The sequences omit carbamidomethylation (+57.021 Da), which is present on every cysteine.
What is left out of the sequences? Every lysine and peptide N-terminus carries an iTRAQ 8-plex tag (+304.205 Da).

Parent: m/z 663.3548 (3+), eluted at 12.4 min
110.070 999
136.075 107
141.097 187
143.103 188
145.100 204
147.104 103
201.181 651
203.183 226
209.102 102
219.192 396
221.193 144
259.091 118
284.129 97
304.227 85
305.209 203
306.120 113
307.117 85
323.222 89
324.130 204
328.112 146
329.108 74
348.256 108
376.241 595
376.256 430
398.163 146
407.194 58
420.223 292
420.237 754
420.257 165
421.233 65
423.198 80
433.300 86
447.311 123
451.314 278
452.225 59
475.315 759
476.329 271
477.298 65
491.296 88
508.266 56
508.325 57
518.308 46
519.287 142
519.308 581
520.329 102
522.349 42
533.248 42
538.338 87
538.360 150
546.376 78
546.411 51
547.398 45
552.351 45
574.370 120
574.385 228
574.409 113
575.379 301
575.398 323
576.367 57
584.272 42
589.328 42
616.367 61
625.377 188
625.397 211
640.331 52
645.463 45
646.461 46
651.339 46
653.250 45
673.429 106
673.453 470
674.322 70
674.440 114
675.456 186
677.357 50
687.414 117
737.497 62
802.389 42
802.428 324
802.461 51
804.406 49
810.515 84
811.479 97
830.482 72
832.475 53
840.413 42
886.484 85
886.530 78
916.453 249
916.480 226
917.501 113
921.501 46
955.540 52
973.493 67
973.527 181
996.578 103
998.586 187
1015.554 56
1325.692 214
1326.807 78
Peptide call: DVPADNVSGGFSSK, probability 99%
Precursor mass error: -2.3 ppm
Cleavages seen: 11 of 13
Protein match: non-specific serine/threonine protein kinase (Ahy_A01g000270, A0A445EK21)
Precursor neutral mass: 1987.043 Da
Order not shown by the fragments: G9-F11
Assigned peaks: {"b1": 420.237, "y1": 451.314, "b2": 519.308, "y2": 538.360, "b3": 616.367, "y3": 625.377, "y10++": 651.339, "b5": 802.428, "y6": 886.484, "b6": 916.480, "y7": 973.527, "b7": 1015.554}

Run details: The sample was obtained from Arachis hypogaea. Recorded for this sample: run type: fraction series; material: shell; extract: high-pH reversed-phase peptide fraction; itraq channels: mixed treatment conditions. The digest was prepared with trypsin. Spectra from TripleTOF 5600.